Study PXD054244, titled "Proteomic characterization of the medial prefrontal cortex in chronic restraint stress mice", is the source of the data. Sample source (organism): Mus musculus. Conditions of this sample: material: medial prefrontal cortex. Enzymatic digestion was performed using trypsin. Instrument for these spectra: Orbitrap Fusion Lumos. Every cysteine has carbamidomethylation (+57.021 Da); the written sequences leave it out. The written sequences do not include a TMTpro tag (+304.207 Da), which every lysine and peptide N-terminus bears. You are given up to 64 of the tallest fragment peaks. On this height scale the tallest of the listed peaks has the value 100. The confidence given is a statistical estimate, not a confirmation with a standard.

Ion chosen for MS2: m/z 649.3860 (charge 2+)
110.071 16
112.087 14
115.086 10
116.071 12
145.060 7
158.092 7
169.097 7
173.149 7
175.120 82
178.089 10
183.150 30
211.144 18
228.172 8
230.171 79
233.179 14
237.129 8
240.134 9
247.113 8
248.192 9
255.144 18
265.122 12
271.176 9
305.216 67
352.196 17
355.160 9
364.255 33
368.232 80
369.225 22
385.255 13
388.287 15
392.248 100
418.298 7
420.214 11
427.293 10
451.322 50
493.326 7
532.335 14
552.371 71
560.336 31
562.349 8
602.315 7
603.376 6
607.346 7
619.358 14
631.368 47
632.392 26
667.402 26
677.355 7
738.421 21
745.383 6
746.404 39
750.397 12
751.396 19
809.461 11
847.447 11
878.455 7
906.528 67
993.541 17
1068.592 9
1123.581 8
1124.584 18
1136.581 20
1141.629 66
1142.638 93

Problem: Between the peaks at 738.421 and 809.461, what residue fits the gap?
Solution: The gap is 71.040, which matches alanine (A), residue mass 71.037.

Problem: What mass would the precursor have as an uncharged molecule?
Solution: 1296.757 Da, found by subtracting 1.00728 from the m/z and multiplying the difference by 2.

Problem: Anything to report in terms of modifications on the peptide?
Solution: None to report.

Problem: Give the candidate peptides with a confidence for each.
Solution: SPAADTK
Reliability: 99%
Also possible: -

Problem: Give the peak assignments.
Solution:
240.13 → internal PAA
305.22 → whole tag
355.16 → internal PAAD
364.26 → a1
392.25 → b1
451.32 → y1
532.34 → a3
552.37 → y2
560.34 → b3
631.37 → b4
667.40 → y3
738.42 → y4
746.40 → b5
809.46 → y5
847.45 → b6
906.53 → y6

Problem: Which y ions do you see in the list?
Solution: y1, y2, y3, y4, y5 and y6.

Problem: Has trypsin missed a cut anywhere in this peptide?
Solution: No site was missed.